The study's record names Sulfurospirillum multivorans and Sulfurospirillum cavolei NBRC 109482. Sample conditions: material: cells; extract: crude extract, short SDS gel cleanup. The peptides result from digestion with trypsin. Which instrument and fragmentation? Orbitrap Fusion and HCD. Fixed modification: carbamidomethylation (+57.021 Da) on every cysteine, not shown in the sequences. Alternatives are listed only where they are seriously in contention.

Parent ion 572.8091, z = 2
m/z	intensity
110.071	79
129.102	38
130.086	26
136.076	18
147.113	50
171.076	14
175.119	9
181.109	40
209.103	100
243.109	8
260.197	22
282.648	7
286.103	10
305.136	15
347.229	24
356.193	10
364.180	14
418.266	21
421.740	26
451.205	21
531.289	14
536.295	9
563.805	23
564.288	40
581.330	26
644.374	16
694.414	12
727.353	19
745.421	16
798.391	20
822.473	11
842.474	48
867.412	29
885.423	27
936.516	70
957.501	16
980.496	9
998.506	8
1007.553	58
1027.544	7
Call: HANQIYASLK, 0.99
Theoretical neutral mass: 1143.6037 Da
Explained intensity: 83%
Bond coverage: 9 of 9
Annotation: 110.071 imm. H, 129.102 y1-H2O+, 130.086 y1-NH3+, 136.076 imm. Y, 147.113 y1+, 181.109 a2+, 209.103 b2+, 243.109 int. NQ, 260.197 y2+, 282.648 b5++, 305.136 b3-H2O+, 347.229 y3+, 356.193 int. NQI, 364.180 b6++, 418.266 y4+, 451.205 b4+, 536.295 a5+, 563.805 precursor-H2O++, 564.288 b5+, 581.330 y5+, 694.414 y6+, 727.353 b6+, 798.391 b7+, 822.473 y7+, 867.412 b8-H2O+, 885.423 b8+, 936.516 y8+, 980.496 b9-H2O+, 998.506 b9+, 1007.553 y9+
Likely also present: STDPTLEQVR/2 at m/z 573.29, with 175.119 y1+, 531.289 y4+, 644.374 y5+, 745.421 y6+, 842.474 y7+, 957.501 y8+